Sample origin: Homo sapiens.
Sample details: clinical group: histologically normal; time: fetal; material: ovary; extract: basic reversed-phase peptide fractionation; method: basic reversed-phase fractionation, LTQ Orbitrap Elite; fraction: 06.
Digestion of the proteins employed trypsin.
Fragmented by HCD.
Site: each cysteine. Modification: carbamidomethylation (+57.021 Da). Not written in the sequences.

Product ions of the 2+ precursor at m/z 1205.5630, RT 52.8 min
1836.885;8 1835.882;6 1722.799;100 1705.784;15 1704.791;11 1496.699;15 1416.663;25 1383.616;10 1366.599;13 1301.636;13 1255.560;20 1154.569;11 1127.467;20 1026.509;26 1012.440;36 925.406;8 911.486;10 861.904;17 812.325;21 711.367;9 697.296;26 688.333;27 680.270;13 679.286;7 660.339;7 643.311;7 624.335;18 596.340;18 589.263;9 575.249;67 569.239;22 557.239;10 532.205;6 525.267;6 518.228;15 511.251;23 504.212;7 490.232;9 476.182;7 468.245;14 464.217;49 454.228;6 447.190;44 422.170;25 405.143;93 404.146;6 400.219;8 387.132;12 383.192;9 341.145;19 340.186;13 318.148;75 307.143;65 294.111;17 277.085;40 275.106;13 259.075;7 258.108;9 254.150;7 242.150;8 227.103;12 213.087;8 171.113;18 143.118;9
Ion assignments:
  307.143 y2 +CK
  422.170 y3 +D
  569.239 y4 +F
  697.296 y5 +Q
  812.325 y6 +D
  925.406 y7 +L
  1012.440 y8 +S
  1127.467 y9 +D
  1255.560 y10 +K
  1383.616 y11 +Q
  1496.699 y12 +I
  1722.799 y14 +PE
  861.904 y14²⁺
  1835.882 y15 +I
  171.113 b2 +AV
  318.148 b3 +M(ox)
  447.190 b4 +E
  575.249 b5 +Q
  688.333 b6 +I
  405.143 y3-NH3
  679.286 y5-H2O
  680.270 y5-NH3
  1366.599 y11-NH3
  1704.791 y14-H2O
  1705.784 y14-NH3
  254.150 b3-CH4SO
  383.192 b4-CH4SO
  511.251 b5-CH4SO
  557.239 b5-H2O
  624.335 b6-CH4SO
  143.118 a2
  660.339 a6
  227.103 internal PE
  242.150 internal QI
  258.108 internal EQ
  259.075 internal M(ox)E-H2O
  277.085 internal M(ox)E
  340.186 internal IPE
  468.245 internal EQIP
  504.212 internal VM(ox)EQ
  518.228 internal M(ox)EQI
  596.340 internal PEIQK
  711.367 internal PEIQKD
  1836.885 y15 iso1
ID: AVM(ox)EQIPEIQKDSLDQFDCK - 99%
Modified residues: oxidation on M3
Chemical formula: C102H164N26O37S2
Precursor mass error: -3.2 ppm
Intensity explained: 79%
Cleavages seen: 16 of 19
Source protein: Exportin-5 (XPO5, Q9HAV4)
Protein positions: 1113-1132
Species: Homo sapiens
Precursor neutral mass: 2409.111 Da